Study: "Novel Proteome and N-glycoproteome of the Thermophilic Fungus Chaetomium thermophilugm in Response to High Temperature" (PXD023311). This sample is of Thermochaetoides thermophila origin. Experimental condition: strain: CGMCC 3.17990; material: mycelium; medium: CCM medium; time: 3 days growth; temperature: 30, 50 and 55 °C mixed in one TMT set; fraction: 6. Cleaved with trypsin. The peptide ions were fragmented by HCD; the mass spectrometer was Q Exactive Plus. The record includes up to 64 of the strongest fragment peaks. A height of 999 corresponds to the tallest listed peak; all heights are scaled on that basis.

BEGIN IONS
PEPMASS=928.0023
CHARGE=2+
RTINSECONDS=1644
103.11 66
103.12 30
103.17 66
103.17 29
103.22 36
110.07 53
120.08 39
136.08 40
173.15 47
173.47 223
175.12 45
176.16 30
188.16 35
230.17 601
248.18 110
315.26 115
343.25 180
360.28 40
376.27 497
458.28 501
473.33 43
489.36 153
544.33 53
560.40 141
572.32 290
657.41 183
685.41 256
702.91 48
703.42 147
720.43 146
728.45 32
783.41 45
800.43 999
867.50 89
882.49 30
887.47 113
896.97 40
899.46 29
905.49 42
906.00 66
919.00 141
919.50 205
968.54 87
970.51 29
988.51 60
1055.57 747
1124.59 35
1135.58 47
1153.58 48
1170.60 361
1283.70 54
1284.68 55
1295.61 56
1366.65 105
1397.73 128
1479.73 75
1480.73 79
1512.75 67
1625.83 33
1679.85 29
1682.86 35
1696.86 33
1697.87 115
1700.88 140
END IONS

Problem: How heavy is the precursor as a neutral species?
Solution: It is 1853.990 Da, since (m/z − 1.00728) × 2 gives that value.

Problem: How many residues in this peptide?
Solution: It has 12 residues.

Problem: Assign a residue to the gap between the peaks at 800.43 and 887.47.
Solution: gap=87.04; residue=serine (S); residue mass=87.03

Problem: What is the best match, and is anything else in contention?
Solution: (tmt)-LDNLN(deam)STFC(cam)AIK(tmt) - 99%

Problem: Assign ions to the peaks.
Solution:
m/z 120.08: F immonium
m/z 230.17: cleaved tag
m/z 315.26: a1
m/z 343.25: b1
m/z 376.27: y1
m/z 458.28: b2
m/z 489.36: y2
m/z 544.33: a3
m/z 560.40: y3
m/z 572.32: b3
m/z 657.41: a4
m/z 685.41: b4
m/z 720.43: y4
m/z 783.41: b5-NH3
m/z 800.43: b5
m/z 867.50: y5
m/z 887.47: b6
m/z 919.00: p-H2O²⁺
m/z 919.50: p-NH3²⁺
m/z 968.54: y6
m/z 988.51: b7
m/z 1055.57: y7
m/z 1135.58: b8
m/z 1153.58: y8-NH3
m/z 1170.60: y8
m/z 1283.70: y9
m/z 1295.61: b9
m/z 1366.65: b10
m/z 1397.73: y10
m/z 1479.73: b11
m/z 1480.73: b11 isotope
m/z 1512.75: y11

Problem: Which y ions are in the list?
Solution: y1, y2, y3, y4, y5, y6, y7, y8, y9, y10 and y11.

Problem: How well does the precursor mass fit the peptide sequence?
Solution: The computed m/z is 928.0054; the error is therefore -3.4 ppm.

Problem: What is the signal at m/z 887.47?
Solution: m/z 887.47 is assigned as b6, that is, the first 6 residues (LDNLNS), charge 1+.